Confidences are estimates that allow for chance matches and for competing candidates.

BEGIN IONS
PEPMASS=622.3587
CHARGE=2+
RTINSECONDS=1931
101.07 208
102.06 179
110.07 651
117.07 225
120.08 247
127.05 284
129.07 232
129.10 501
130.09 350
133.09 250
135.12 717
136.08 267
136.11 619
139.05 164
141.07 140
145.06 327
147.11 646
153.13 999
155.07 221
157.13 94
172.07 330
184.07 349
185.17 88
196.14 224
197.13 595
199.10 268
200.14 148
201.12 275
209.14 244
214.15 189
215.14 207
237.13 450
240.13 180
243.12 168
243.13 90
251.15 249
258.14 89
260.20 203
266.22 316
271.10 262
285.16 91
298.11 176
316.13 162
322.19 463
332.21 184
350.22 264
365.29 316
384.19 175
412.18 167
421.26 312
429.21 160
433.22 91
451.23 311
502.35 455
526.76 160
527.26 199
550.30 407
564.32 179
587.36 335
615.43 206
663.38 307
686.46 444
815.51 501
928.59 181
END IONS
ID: GSGNLEAIHVIK[Label:13C(6)]
Estimated probability: 99%
Modified residues: a heavy SILAC label on K12
Theoretical neutral mass: 1242.7028 Da
Explained peaks:
immonium E	102.06
immonium H	110.07
a2	117.07
b2-H2O	127.05
y1-H2O	135.12
y1-NH3	136.11
b2	145.06
y1	153.13
b3-H2O	184.07
y2	266.22
internal-GNL	285.16
b4-H2O	298.11
b4	316.13
internal-AIH	322.19
internal-IHV	350.22
y3	365.29
b5-NH3	412.18
internal-AIHV	421.26
b5	429.21
internal-EAIH	451.23
y4	502.35
y5	615.43
y6	686.46
y7	815.51
y8	928.59

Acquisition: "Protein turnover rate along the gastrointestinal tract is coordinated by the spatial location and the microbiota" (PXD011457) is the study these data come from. The sample analysed here came from Mus musculus. The sample: treatment: germ-free. Cleavage enzyme: trypsin. Fragmentation | HCD.